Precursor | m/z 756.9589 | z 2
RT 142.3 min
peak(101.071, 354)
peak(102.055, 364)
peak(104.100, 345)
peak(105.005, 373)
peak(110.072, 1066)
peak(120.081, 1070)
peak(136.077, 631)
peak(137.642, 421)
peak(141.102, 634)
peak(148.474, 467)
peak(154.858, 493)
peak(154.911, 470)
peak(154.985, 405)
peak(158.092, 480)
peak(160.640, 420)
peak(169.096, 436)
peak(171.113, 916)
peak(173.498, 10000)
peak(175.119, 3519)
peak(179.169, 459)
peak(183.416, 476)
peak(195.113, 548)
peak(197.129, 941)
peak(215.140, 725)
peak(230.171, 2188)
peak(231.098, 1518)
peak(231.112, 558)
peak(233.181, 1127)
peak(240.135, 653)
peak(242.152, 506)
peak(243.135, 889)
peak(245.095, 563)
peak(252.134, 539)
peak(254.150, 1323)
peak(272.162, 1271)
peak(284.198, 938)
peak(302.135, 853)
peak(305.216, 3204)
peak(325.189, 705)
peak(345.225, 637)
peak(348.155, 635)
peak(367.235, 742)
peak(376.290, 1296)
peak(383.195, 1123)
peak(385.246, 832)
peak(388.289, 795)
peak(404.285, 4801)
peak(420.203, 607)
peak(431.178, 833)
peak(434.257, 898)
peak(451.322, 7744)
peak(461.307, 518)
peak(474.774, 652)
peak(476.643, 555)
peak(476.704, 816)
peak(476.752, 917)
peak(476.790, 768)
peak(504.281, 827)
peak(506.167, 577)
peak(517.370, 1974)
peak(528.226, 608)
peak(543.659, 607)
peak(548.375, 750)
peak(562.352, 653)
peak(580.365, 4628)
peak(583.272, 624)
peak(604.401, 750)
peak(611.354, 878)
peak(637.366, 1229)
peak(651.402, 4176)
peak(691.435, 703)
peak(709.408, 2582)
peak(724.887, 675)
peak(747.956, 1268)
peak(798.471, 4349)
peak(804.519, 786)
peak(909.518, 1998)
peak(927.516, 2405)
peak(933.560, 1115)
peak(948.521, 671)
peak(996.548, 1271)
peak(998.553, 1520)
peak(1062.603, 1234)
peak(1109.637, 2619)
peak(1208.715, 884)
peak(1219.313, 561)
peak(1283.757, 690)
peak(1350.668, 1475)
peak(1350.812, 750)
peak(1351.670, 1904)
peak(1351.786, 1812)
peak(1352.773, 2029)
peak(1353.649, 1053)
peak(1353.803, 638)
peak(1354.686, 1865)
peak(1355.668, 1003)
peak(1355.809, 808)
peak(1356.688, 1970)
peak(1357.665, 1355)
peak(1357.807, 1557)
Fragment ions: 451.32 y1 | 580.37 y2 | 709.41 y3 | 909.52 y5 | 1109.64 y7 | 404.29 b1 | 517.37 b2 | 604.40 b3 | 691.44 b4 | 804.52 b5 | 933.56 b6 | 1062.60 b7 | 562.35 y2-18 | 376.29 a1 | 747.96 parent-18(2+) | 102.06 Imm-E | 305.22 whole tag
Candidate: (tmtpro)-VISSIEQ(deam)K(tmtpro) [high, 85%] or (tmtpro)-VLSSIEQ(deam)K(tmtpro) [very low, 10%]
Elemental formula: C55[13C]14H119N11[15N]4O21
Bond coverage: 7 of 7
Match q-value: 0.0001
Observed mass: 1511.903 Da
Order taken from the database: none

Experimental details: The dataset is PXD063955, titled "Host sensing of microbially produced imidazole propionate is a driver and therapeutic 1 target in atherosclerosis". The sample originates from Mus musculus. Digest: trypsin. Note that the data were acquired on Orbitrap Fusion with HCD fragmentation.